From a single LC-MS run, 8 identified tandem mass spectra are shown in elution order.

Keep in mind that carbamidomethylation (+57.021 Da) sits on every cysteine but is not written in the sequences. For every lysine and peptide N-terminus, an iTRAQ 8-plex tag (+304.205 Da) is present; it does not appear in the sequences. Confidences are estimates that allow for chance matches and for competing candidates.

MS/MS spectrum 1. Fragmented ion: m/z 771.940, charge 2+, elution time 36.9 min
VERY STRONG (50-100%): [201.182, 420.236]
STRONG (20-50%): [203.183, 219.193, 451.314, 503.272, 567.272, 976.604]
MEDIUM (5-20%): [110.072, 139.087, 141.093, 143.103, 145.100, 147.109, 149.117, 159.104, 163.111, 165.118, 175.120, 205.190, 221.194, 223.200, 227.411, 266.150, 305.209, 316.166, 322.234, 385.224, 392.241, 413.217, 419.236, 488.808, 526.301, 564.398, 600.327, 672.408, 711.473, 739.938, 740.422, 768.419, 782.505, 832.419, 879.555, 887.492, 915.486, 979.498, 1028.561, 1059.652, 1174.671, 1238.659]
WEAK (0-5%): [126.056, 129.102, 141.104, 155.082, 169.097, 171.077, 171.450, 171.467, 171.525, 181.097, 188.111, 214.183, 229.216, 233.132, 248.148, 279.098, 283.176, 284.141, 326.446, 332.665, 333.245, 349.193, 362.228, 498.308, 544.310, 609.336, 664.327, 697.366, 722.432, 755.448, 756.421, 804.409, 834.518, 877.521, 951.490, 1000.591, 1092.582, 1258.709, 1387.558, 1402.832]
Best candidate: DM[Oxidation]PPAFIK
Match confidence: 0.99
Modifications: oxidation on M2
Formula: C57[13C]14H115N15[15N]2O18S
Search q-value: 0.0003
Neutral mass: 1541.865 Da
Peak annotations: 420.24 -> b1; 451.31 -> y1; 503.27 -> b2-64; 976.60 -> y6; 567.27 -> b2; 915.49 -> b6-64; 879.56 -> y5; 739.94 -> parent-64^2; 564.40 -> y2; 305.21 -> whole tag; 768.42 -> b5-64; 413.22 -> int(PPAF); 711.47 -> y3; 1059.65 -> y7-64; 526.30 -> int(PPAFI); 316.17 -> int(PAF); 266.15 -> int(PPA); 832.42 -> b5; 488.81 -> y6^2; 600.33 -> b3-64; 392.24 -> a1; 782.51 -> y4; 979.50 -> b6; 1028.56 -> b7-64; 951.49 -> a6; 664.33 -> b3; 1092.58 -> b7

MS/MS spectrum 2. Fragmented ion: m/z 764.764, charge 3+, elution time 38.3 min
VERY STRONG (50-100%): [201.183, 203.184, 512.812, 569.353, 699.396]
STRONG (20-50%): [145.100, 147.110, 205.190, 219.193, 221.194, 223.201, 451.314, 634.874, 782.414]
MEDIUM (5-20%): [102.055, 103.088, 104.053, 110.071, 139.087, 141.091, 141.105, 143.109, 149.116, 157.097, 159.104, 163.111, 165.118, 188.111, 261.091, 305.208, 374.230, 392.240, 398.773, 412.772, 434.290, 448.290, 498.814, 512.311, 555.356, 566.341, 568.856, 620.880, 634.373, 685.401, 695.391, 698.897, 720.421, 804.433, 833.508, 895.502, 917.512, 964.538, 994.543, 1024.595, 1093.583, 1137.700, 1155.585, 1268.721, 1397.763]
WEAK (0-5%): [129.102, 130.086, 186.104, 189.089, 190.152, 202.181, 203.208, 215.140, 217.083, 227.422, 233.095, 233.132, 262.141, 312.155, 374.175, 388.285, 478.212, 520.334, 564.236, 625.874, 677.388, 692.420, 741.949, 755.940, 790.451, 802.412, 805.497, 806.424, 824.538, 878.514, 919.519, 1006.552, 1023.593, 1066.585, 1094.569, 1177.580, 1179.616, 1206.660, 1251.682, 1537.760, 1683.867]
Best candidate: SKAELMEISEDK
Match confidence: 0.99
Modifications: only the fixed ones
Formula: C78[13C]21H170N23[15N]3O32S
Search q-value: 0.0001
Protein: La ribonucleoprotein (SSB, A0A452FPL3)
Species: Capra hircus
Neutral mass: 2291.270 Da
Peak annotations: 512.81 -> b4^2; 569.35 -> b5^2; 699.40 -> b7^2; 634.87 -> b6^2; 451.31 -> y1; 782.41 -> y4; 305.21 -> whole tag; 566.34 -> y2; 448.29 -> b3^2; 412.77 -> b2^2; 392.24 -> b1; 895.50 -> y5; 695.39 -> y3; 104.05 -> imm. M; 1137.70 -> b5; 1268.72 -> b6; 434.29 -> y1-17; 1155.59 -> y7; 1397.76 -> b7; 102.06 -> imm. E; 755.94 -> b8^2; 374.18 -> int(ELM); 790.45 -> b9-18^2; 824.54 -> b2; 625.87 -> b6-18^2

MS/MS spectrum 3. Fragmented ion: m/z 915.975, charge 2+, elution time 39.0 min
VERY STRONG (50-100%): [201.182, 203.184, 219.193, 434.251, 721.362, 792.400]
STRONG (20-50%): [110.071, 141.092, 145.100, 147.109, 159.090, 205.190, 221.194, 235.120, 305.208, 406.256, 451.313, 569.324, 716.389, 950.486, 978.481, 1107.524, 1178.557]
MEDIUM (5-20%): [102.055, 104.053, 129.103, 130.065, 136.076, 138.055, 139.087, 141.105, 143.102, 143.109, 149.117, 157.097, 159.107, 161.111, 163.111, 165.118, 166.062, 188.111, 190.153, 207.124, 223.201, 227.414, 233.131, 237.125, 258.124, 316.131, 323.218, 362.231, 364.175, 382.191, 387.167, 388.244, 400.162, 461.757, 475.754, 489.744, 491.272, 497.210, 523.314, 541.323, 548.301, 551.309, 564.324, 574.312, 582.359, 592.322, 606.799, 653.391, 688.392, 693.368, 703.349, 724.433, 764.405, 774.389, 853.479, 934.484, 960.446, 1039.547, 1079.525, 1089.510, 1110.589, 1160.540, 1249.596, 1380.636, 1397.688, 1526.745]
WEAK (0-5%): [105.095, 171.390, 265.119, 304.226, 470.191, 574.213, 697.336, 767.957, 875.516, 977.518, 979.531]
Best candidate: EGTEAWEAAMK
Match confidence: 0.99
Modifications: only the fixed ones
Formula: C66[13C]14H127N19[15N]2O25S
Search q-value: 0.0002
Neutral mass: 1829.935 Da
Peak annotations: 792.40 -> b5; 434.25 -> b1; 721.36 -> b4; 451.31 -> y1; 1107.52 -> b7; 978.48 -> b6; 1178.56 -> b8; 406.26 -> a1; 159.09 -> imm. W; 950.49 -> a6; 491.27 -> b2; 653.39 -> y3; 582.36 -> y2; 592.32 -> b3; 1249.60 -> b9; 724.43 -> y4; 693.37 -> a4; 853.48 -> y5; 764.41 -> a5; 574.31 -> b3-18; 1039.55 -> y6; 104.05 -> imm. M; 387.17 -> int(EAW); 703.35 -> b4-18; 564.32 -> a3; 1079.53 -> a7; 1380.64 -> b10; 1089.51 -> b7-18; 1160.54 -> b8-18; 1110.59 -> y7; 774.39 -> b5-18; 102.06 -> imm. E; 1397.69 -> y10

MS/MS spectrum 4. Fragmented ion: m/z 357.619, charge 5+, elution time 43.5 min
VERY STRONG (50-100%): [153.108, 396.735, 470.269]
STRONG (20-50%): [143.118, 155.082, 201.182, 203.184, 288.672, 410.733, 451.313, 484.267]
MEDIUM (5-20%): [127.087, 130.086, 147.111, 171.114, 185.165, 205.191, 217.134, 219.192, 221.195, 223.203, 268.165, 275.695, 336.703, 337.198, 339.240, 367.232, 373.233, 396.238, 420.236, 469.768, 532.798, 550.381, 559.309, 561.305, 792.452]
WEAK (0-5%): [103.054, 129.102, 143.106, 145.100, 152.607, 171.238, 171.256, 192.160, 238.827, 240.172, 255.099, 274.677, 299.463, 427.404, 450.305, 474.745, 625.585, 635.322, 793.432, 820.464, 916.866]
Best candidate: DRPFFPGLVK
Match confidence: 0.99
Modifications: only the fixed ones
Formula: C71[13C]14H134N20[15N]2O19
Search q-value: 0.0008
Neutral mass: 1783.059 Da
Peak annotations: 410.73 -> b4^2; 451.31 -> y1; 484.27 -> b5^2; 288.67 -> b2^2; 268.17 -> int(PGL); 337.20 -> b3^2; 420.24 -> b1; 561.31 -> b7^2; 559.31 -> b2-17; 550.38 -> y2; 275.70 -> y2^2; 367.23 -> int(PGLV); 532.80 -> b6^2; 820.46 -> b4

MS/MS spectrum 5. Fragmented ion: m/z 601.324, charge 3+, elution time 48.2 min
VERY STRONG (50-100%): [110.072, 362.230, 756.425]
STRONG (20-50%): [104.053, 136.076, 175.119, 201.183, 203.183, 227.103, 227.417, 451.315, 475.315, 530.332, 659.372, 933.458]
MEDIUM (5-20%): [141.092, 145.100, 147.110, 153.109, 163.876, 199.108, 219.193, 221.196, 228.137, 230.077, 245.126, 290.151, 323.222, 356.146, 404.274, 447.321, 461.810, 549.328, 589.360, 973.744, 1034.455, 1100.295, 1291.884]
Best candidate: GINDGGDLPEELLR
Match confidence: 0.99
Modifications: only the fixed ones
Formula: C70[13C]7H128N21[15N]O27
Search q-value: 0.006
Neutral mass: 1800.950 Da
Peak annotations: 756.43 -> y6; 362.23 -> b1; 933.46 -> b7; 175.12 -> y1; 530.33 -> y4; 659.37 -> y5; 475.32 -> b2; 227.10 -> int(PE); 230.08 -> int(ND); 356.15 -> int(PEE); 199.11 -> int(PE-28); 589.36 -> b3; 447.32 -> a2

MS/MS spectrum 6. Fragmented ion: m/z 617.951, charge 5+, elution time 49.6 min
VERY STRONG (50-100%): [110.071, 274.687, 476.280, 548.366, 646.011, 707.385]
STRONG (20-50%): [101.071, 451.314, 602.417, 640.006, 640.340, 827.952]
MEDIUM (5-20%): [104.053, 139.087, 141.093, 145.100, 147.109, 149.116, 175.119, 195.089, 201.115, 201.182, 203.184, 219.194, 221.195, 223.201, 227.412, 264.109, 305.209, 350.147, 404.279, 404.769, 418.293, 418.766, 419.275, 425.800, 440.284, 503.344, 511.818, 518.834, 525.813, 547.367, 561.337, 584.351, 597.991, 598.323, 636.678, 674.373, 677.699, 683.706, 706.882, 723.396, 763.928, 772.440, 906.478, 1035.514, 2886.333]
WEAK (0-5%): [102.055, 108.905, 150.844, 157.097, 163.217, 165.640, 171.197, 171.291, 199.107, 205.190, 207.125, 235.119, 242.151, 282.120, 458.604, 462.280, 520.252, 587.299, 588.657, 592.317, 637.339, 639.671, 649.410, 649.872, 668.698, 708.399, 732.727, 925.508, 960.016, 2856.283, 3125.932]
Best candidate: LKGEMMDLQHGSLFLQTPK
Match confidence: 0.99
Modifications: only the fixed ones
Formula: C117[13C]21H229N34[15N]3O37S2
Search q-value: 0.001
Neutral mass: 3084.719 Da
Peak annotations: 646.01 -> b12^3; 274.69 -> y2^2; 548.37 -> y2; 110.07 -> imm. H; 707.39 -> b7^2; 451.31 -> y1; 640.34 -> y14^3; 827.95 -> b9^2; 101.07 -> imm. Q; 683.71 -> b13^3; 763.93 -> b8^2; 598.32 -> b10^3+i; 518.83 -> b4^2; 305.21 -> whole tag; 418.29 -> b1; 584.35 -> b5^2; 425.80 -> b2^2; 597.99 -> b10^3; 104.05 -> imm. M; 264.11 -> int(HGS-18); 649.87 -> b6^2; 960.02 -> y14^2; 282.12 -> int(HGS); 199.11 -> int(TP); 732.73 -> b14^3; 242.15 -> int(LQ); 649.41 -> y3; 102.06 -> imm. E

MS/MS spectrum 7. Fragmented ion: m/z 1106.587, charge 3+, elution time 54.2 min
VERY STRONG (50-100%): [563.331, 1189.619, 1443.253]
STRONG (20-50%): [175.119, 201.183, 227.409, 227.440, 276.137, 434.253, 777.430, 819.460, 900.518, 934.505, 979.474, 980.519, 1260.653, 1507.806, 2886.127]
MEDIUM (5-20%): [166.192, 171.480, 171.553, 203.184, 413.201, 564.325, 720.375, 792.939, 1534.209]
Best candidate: ESAQVLRPGSPASLTCVAPLSDVDFQLR
Match confidence: 0.90
Modifications: only the fixed ones
Formula: C137[13C]7H237N40[15N]O46S
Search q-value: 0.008
Neutral mass: 3316.739 Da
Peak annotations: 563.33 -> y4; 1189.62 -> y10; 1443.25 -> b25-17^2; 1260.65 -> y11; 434.25 -> b1; 777.43 -> y6; 175.12 -> y1; 979.47 -> y8; 819.46 -> b5; 792.94 -> b13^2; 720.38 -> b4; 564.33 -> a3; 413.20 -> int(PLSD)

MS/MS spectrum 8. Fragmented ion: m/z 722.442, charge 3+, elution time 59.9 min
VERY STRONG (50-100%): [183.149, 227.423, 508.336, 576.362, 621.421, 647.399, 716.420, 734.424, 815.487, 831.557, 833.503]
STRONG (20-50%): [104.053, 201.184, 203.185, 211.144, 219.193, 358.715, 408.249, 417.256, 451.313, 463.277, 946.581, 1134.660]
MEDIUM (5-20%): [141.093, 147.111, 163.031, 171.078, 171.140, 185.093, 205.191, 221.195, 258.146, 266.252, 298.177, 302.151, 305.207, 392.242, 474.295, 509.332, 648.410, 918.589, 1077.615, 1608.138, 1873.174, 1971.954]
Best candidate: SALASVIMGLSPILGK
Match confidence: 0.99
Modifications: only the fixed ones
Formula: C84[13C]14H173N23[15N]2O26S
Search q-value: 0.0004
Protein: Protein phosphatase 2 scaffold subunit Aalpha (PPP2R1A, A0A8C2R6Y7)
Species: Capra hircus
Neutral mass: 2164.304 Da
Peak annotations: 716.42 -> b5-18; 833.50 -> b6; 508.34 -> y2; 734.42 -> b5; 815.49 -> b6-18; 183.15 -> int(PI-28); 831.56 -> y5; 621.42 -> y3; 647.40 -> b4; 576.36 -> b3; 946.58 -> b7; 463.28 -> b2; 211.14 -> int(PI); 451.31 -> y1; 104.05 -> imm. M; 918.59 -> y6; 392.24 -> b1; 185.09 -> int(SP); 1077.62 -> b8; 302.15 -> int(IMG); 258.15 -> int(ASV)

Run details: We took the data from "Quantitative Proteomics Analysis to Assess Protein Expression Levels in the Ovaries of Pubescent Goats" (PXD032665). Organism(s): Capra hircus. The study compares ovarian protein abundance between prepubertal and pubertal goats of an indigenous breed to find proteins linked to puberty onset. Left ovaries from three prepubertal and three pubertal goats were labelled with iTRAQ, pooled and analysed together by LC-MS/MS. Sample conditions: strain: Anhui white goat; material: ovary; itraq mix: prepubertal and pubertal ovaries. Proteolysis: trypsin. Instrument for these spectra: Q Exactive HF.